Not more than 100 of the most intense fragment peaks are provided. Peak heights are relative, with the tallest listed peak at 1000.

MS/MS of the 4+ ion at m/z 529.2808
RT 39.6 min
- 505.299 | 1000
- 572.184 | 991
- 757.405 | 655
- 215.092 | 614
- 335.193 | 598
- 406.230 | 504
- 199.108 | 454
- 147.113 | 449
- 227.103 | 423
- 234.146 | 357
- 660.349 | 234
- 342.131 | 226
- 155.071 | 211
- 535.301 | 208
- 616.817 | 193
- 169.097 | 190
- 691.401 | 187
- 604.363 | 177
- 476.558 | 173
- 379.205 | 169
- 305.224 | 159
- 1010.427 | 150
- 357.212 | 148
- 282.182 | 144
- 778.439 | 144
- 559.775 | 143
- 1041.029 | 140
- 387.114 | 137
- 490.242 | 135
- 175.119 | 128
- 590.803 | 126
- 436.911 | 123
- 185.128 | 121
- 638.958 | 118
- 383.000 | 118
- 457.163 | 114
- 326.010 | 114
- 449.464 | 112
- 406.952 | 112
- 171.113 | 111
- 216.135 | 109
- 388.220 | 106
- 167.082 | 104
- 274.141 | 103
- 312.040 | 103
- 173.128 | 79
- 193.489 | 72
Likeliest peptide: PEDDDVKKPALQSSVVATSK [secure]
Elemental formula: C90H152N24O34
Monoisotopic mass: 2113.0903 Da
Share of listed intensity explained: 58%
Backbone bonds with an ion: 11 of 19
Protein match: Pinin (PNN, Q9H307)
Location: 102-121
Species: Homo sapiens
Residues the ladder does not order: P1-E2, V6-Q12
Matched peaks: y5 = 505.299 | b5 = 572.184 | y3 = 335.193 | y4 = 406.230 | a2 = 199.108 | y1 = 147.113 | b2 = 227.103 | y2 = 234.146 | b3 = 342.131 | internal PA = 169.097 | y7 = 691.401 | y6 = 604.363 | internal SVVA = 357.212 | internal PAL = 282.182 | y8 = 778.439 | internal AL = 185.128 | internal VA = 171.113 | y2-18 = 216.135 | y4-18 = 388.220 | internal SSV = 274.141

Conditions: The sample was obtained from Homo sapiens. Conditions of this sample: material: cultured colon cancer cells; method: Q Exactive LC-MS/MS. Precursors were fragmented using HCD.